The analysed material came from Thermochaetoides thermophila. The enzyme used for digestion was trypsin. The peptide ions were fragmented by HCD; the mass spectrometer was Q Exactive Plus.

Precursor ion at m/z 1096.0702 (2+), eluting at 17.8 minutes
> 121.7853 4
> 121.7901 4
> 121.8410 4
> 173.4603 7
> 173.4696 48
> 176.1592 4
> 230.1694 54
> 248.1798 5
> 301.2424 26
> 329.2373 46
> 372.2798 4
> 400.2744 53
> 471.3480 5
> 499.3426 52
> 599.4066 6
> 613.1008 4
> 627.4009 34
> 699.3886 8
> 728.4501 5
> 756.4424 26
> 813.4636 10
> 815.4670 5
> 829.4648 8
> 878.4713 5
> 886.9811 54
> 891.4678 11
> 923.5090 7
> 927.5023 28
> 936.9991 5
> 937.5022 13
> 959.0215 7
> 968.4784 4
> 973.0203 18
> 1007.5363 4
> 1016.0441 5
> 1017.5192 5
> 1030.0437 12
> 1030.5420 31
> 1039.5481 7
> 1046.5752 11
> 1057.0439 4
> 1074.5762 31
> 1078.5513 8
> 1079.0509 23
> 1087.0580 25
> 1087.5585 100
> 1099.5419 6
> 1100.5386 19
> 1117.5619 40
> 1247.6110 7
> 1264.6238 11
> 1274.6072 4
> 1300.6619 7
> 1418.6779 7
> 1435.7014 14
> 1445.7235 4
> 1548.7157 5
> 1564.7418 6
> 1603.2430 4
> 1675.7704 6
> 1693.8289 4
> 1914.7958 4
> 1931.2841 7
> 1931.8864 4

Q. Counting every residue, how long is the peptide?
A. Length: 16 residues.

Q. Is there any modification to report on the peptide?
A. Yes. What should be reported: a TMT 6/10/11-plex tag on the N-terminus and a TMT 6/10/11-plex tag on K11.

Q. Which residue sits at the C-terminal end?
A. N, that is, asparagine.

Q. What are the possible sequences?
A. (+229.16)-VAVQEGNFPEK(+229.16)DTANN
Confidence in the match: 0.99
Runners-up: -

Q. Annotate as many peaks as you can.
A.
230.1694,whole tag
301.2424,a1
329.2373,b1
372.2798,a2
400.2744,b2
471.3480,a3
499.3426,b3
599.4066,a4
627.4009,b4
699.3886,internal PEK(+229.16)D
728.4501,a5
756.4424,b5
813.4636,b6
829.4648,b11++
878.4713,b12-NH3++
886.9811,b12++
891.4678,y6
927.5023,b7
937.5022,b13++
973.0203,b14++
1030.0437,b15++
1046.5752,a8
1074.5762,b8
1087.0580,precursor-H2O++
1087.5585,precursor-NH3++
1099.5419,y8-H2O
1100.5386,y8-NH3
1117.5619,y8
1247.6110,y9-NH3
1264.6238,y9
1300.6619,b10
1418.6779,y11-NH3
1435.7014,y11
1564.7418,y12
1675.7704,y13-NH3

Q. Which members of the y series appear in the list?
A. y6, y8, y9, y11 and y12.